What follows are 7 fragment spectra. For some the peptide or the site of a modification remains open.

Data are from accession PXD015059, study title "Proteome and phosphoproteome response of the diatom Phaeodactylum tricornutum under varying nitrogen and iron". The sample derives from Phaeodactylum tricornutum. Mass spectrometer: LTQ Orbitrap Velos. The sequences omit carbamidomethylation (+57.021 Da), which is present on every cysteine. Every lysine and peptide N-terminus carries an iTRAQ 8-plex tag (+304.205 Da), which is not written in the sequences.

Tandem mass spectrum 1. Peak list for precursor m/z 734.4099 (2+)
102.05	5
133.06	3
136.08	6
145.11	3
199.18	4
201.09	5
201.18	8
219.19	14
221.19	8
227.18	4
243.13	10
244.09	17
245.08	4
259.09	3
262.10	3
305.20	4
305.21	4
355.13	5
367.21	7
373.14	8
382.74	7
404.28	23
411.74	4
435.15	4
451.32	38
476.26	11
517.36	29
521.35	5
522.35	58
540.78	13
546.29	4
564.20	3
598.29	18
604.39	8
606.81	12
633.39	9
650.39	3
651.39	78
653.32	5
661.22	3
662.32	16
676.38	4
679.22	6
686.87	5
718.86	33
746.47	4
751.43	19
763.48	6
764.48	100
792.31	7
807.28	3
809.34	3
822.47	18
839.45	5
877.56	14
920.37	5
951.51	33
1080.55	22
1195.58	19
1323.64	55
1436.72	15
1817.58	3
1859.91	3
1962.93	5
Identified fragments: 451.32: y1+ +K | 522.35: y2+ +A | 651.39: y3+ +E | 764.48: y4+ +L | 382.74: y4++ | 633.39: y3-H2O+ | 746.47: y4-H2O+ | 102.05: E immonium | 136.08: Y immonium | 305.21: tag ion
Peptide: Y(+79.97)VGLEAK
P(correct): 85%
Other possibilities: VY(+79.97)GLEAK - 10%; Y(+79.97)GVLEAK - 5%
PTMs: phosphorylation on Y1 | Calculated mass: 1466.7996 Da | Intensity explained: 36% | Stretches of unproven order: Y1-G3

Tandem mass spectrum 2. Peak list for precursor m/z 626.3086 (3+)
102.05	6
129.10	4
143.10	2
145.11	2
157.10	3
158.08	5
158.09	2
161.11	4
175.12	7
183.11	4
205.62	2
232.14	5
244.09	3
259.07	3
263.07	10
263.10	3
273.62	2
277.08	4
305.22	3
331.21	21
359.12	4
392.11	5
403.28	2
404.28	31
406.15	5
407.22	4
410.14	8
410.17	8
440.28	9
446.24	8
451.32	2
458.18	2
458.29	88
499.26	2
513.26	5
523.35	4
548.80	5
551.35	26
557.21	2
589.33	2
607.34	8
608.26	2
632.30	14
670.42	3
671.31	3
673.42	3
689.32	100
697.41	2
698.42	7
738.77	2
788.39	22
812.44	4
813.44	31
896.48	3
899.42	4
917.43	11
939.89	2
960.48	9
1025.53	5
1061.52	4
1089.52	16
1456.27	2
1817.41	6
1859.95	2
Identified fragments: 175.12: y1+ +R | 232.14: y2+ +G | 331.21: y3+ +V | 446.24: y4+ +D | 632.30: y6+ +GE | 689.32: y7+ +G | 788.39: y8+ +V | 917.43: y9+ +E | 404.28: b1+ +V | 551.35: b2+ +F | 698.42: b3+ +F | 813.44: b4+ +D | 960.48: b5+ +M(+15.99) | 1089.52: b6+ +E | 158.09: y1-NH3+ | 671.31: y7-H2O+ | 899.42: y9-H2O+ | 896.48: b5-CH4SO+ | 1025.53: b6-CH4SO+ | 523.35: a2+ | 670.42: a3+ | 1061.52: a6+ | 129.10: int VG-CO | 157.10: int VG | 244.09: int GGE | 259.07: int M(+15.99)E-H2O | 263.07: int DM(+15.99) | 263.10: int FD | 277.08: int M(+15.99)E | 359.12: int GGED | 392.11: int DM(+15.99)E | 410.14: int FDM(+15.99) | 410.17: int FFD | 557.21: int FFDM(+15.99) | 102.05: E immonium | 305.22: tag ion
Peptide: VFFDM(+15.99)EVGGEDVGR
P(correct): 99%
PTMs: oxidation on M5 | Calculated mass: 1875.8980 Da | Intensity explained: 69% | Stretches of unproven order: G9-E10

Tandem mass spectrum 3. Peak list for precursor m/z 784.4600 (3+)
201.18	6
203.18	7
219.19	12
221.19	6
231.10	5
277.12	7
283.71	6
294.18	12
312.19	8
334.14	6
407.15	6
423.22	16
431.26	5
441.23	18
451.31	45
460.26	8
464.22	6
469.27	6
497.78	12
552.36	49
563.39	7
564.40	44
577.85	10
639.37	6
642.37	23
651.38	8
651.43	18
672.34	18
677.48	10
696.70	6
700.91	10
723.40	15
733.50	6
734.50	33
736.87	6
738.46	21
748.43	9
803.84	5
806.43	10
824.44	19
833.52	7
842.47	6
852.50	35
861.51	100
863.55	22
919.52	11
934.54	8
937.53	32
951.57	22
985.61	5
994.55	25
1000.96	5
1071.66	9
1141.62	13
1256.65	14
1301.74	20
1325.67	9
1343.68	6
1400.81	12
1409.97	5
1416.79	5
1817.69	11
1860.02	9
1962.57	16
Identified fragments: 451.31: y1+ +K | 552.36: y2+ +T | 651.43: y3+ +V | 738.46: y4+ +S | 852.50: y5+ +N | 951.57: y6+ +V | 748.43: b4+ | 861.51: b5+ +I | 1071.66: b7+ +PL | 1301.74: b9+ +TE | 1400.81: b10+ +V | 934.54: y6-NH3+ | 833.52: a5+ | 294.18: int PLT-H2O | 312.19: int PLT | 441.23: int PLTE | 639.37: int PLTEVV
Peptide: LCLGIPLTEVVNSVTK
P(correct): 99%
PTMs: only the fixed ones | Calculated mass: 2350.3755 Da | Intensity explained: 43% | Stretches of unproven order: L1-G4, P6-L7, T8-E9

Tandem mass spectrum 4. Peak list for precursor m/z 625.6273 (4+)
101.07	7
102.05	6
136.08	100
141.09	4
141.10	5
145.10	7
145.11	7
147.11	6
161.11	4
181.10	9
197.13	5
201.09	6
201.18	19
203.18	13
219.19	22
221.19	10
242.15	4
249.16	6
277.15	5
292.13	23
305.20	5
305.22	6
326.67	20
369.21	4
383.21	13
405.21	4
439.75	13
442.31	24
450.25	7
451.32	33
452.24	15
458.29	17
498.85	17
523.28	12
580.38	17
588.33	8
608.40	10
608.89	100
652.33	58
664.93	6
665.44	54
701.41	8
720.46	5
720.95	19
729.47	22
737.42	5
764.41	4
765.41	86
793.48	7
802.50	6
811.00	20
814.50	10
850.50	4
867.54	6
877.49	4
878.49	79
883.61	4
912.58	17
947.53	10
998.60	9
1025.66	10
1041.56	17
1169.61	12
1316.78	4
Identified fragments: 451.32: y1+ +K | 883.61: y2+ +K | 442.31: y2++ | 498.85: y3++ +I | 580.38: y4++ +Y | 608.89: y5++ +G | 665.44: y6++ +L | 729.47: y7++ +Q | 811.00: y8++ +Y | 867.54: y9++ +L | 452.24: b1+ +M(+15.99) | 523.28: b2+ +A | 652.33: b3+ +E | 765.41: b4+ +I | 878.49: b5+ +L | 1041.56: b6+ +Y | 1169.61: b7+ +Q | 720.95: y7-NH3++ | 588.33: b3-CH4SO+ | 701.41: b4-CH4SO+ | 814.50: b5-CH4SO+ | 737.42: a4+ | 850.50: a5+ | 201.09: int AE | 242.15: int QL | 249.16: int LY-CO | 277.15: int LY | 292.13: int YQ | 405.21: int LYQ | 101.07: Q immonium | 102.05: E immonium | 136.08: Y immonium | 305.22: tag ion
Peptide: M(+15.99)AEILYQLGYIKK as its M+1 isotope
P(correct): 99%
PTMs: oxidation on M1 | Calculated mass: 2497.4746 Da | Intensity explained: 74% | Stretches of unproven order: none

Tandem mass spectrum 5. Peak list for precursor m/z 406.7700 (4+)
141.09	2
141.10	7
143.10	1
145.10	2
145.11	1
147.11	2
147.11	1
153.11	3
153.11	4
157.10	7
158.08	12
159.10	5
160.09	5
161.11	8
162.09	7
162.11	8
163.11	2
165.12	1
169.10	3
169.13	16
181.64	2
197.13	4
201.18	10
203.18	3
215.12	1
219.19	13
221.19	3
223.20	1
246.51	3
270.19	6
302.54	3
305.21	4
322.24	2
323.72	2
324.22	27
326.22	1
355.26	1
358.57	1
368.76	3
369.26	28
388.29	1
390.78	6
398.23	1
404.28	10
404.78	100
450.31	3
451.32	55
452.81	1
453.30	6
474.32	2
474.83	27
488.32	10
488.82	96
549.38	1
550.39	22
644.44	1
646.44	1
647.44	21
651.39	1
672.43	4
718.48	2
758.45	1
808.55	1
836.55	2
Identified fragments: 451.32: y1+ +K | 550.39: y2+ +V | 647.44: y3+ +P | 324.22: y3++ | 718.48: y4+ +A | 369.26: b1++ +K | 808.55: b2+ +A | 404.78: b2++ | 453.30: b3++ +P | 488.82: b4++ +A | 141.10: int AP-CO | 169.10: int AP | 169.13: int PV-CO | 197.13: int PV | 305.21: tag ion
Peptide: KAPAPVK as its M+1 isotope
P(correct): 99%
PTMs: only the fixed ones | Calculated mass: 1622.0647 Da | Intensity explained: 66% | Stretches of unproven order: none

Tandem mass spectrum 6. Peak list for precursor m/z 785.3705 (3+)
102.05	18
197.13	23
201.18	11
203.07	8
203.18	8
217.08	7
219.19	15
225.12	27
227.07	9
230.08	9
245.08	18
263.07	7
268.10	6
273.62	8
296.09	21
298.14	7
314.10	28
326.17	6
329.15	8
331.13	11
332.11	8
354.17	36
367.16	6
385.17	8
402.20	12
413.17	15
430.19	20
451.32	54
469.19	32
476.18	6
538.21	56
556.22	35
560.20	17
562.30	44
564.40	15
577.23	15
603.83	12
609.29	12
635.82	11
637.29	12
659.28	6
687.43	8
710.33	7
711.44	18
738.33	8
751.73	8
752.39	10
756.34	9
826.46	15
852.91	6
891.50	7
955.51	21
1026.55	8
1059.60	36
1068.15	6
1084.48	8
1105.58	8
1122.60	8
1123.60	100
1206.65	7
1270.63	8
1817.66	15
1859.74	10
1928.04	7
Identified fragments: no ion series assigned
Peptide: none found

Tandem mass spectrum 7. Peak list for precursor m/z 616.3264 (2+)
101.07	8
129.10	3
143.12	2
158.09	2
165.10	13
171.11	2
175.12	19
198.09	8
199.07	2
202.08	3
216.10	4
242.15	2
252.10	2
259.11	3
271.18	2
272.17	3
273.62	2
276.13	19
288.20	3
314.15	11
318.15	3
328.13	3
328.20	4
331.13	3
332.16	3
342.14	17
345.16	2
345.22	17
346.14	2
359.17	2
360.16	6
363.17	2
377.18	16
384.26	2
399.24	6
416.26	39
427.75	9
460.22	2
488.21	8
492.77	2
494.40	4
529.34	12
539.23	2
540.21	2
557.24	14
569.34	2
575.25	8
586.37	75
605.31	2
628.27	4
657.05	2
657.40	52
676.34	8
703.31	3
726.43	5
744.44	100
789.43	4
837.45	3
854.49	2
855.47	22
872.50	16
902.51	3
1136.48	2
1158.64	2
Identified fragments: 175.12: y1+ +R | 288.20: y2+ +L | 345.22: y3+ +G | 416.26: y4+ +A | 529.34: y5+ +L | 158.09: y1-NH3+ | 271.18: y2-NH3+ | 328.20: y3-NH3+ | 399.24: y4-NH3+
Peptide: SS(+79.97)GSLAGLR
P(correct): 45%
Other possibilities: S(+79.97)SGSLAGLR - 40%